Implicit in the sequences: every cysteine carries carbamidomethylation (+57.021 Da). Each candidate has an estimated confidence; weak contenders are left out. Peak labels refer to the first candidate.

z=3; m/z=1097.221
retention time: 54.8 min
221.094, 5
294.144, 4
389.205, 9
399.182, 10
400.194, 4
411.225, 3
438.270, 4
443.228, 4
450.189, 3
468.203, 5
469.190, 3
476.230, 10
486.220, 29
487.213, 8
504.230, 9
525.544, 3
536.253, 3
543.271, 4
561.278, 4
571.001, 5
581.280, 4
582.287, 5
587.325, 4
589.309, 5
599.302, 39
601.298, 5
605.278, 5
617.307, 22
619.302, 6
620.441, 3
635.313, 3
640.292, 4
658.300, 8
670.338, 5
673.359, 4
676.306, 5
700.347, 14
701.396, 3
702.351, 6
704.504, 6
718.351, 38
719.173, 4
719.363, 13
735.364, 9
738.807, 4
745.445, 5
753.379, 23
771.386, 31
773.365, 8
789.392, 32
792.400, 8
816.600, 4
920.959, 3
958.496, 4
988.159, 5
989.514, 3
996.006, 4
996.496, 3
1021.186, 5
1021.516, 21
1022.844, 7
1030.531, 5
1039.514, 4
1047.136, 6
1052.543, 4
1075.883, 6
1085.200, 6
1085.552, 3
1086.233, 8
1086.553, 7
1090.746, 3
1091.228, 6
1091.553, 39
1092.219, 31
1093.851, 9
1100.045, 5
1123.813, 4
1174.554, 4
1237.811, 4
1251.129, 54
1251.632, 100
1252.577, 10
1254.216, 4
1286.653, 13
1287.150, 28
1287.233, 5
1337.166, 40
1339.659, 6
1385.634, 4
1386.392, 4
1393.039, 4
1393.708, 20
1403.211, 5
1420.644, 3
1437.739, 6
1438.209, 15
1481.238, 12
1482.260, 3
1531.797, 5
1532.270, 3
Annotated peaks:
mz,ion
1251.129,y24^2+
1286.653,y25^2+
1021.186,y30^3+
504.230,b5
617.307,b6
718.351,b7
789.392,b8
1337.166,b27^2+
1393.708,b28^2+
735.364,y13-H2O^2+
792.400,y14-NH3^2+
399.182,b4-H2O
486.220,b5-H2O
599.302,b6-H2O
700.347,b7-H2O
771.386,b8-H2O
1091.228,parent-H2O^3+
1091.553,parent-NH3^3+
389.205,internal LTSS
1251.632,y24^2+ isotope
1287.150,y25^2+ isotope
Assignment: DLTSSLTAPTAELASGSSLLGDDVKDQLDELK
Confidence: weak
Alternatives: n/a

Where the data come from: Sample source (organism): Mycobacterium phage Bxb1. Recorded for this sample: material: purified phage particles; extract: SDS lysate, S-trap tryptic digest. Proteins were proteolysed with trypsin. The spectra were recorded on timsTOF Pro 2.